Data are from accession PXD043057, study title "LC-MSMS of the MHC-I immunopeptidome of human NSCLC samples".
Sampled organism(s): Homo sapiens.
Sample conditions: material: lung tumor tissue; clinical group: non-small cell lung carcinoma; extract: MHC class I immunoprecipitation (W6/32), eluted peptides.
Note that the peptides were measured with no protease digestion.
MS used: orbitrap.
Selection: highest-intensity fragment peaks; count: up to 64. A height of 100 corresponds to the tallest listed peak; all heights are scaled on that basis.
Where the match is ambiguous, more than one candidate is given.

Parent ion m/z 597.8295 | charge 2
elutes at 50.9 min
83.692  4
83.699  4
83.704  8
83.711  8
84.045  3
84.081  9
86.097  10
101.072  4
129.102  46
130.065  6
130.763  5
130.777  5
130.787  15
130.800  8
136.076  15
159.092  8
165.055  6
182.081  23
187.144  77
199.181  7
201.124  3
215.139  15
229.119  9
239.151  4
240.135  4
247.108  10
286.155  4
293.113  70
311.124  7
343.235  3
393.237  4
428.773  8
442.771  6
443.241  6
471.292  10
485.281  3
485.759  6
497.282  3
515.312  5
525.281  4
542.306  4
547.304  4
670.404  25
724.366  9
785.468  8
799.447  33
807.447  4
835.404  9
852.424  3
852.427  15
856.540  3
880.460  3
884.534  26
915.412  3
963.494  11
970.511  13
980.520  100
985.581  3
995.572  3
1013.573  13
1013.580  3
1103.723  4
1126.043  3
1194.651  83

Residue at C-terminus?
Residue: tyrosine (Y).

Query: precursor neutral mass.
Result 1193.644 Da; calc: (m/z − 1.00728) × 2.

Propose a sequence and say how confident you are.
TLKQKWVEY
Estimated probability: 99%
Alternative assignments: none found

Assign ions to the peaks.
y1 182.081; y2 311.124; y5 724.366; y6 852.424; y7 980.520; y8^2 547.304; b2 215.139; b3 343.235; b4 471.292; b6 785.468; b6^2 393.237; b7 884.534; b7^2 442.771; b8 1013.580; y2-H2O 293.113; y6-NH3 835.404; y7-NH3 963.494; b8-H2O 995.572; a2 187.144; a7 856.540; a8 985.581; precursor 1194.651; internal VE-CO 201.124; internal VE 229.119; internal WV 286.155; internal QKW 443.241; internal QKWV 542.306; E-H2O immonium 84.045; K-NH3 immonium 84.081; L/I immonium 86.097; Q immonium 101.072; Y immonium 136.076; W immonium 159.092

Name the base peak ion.
The peak at m/z 980.520 is y7: the last 7 residues (KQKWVEY), charge 1+.

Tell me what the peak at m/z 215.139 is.
The ion observed at m/z 215.139 is b2. It represents the first 2 residues (TL), charge 1+.